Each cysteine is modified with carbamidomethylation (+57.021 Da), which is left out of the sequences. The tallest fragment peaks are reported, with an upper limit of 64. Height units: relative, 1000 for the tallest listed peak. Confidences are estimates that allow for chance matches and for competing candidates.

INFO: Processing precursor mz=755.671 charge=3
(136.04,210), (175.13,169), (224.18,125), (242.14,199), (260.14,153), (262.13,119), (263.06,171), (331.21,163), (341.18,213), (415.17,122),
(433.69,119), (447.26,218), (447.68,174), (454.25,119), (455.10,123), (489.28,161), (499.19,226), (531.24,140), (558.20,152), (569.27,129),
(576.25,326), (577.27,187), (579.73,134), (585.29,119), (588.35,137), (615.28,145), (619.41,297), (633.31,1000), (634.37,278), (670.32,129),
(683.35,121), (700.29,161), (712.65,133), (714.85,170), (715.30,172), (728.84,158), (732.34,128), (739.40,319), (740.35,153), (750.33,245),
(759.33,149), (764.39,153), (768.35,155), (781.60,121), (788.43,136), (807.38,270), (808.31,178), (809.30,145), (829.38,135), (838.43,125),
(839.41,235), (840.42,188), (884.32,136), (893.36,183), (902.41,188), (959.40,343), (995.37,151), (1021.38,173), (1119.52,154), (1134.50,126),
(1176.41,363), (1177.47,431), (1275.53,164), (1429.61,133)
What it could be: {"DM[Oxidation]VHISHGPVGCGYYSWAGR": "secure"}
PTMs: oxidation on M2
Calculated monoisotopic mass: 2263.9891 Da
Matched intensity: 32%
Protein match: Nitrogenase protein alpha chain (nifD, O84929)
Position in protein: 75-94
Protein's organism: Trichodesmium erythraeum
Observed mass: 2263.991 Da
Order not fixed by the main ion series: D1-M2, V3-H4, I5-H7, W17-G19
Labelled peaks: 136.04 (Imm-Y), 175.13 (y1), 263.06 (b2), 447.26 (b8(2+)), 489.28 (y4), 499.19 (b4), 576.25 (y5), 579.73 (y10-18(2+)), 715.30 (y13(2+)), 739.40 (y6), 740.35 (y6 13C), 884.32 (y16(2+) or y7-18), 893.36 (b8), 902.41 (y7), 959.40 (y8), 1119.52 (y9), 1176.41 (y10), 1275.53 (y11), 1429.61 (y13)

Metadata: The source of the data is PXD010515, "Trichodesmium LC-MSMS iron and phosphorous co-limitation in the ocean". The sample is from Trichodesmium erythraeum IMS101. The sample: strain: IMS101. The peptides result from digestion with trypsin. Spectra from Orbitrap Fusion. Fragment m/z values are accurate only to about 0.5.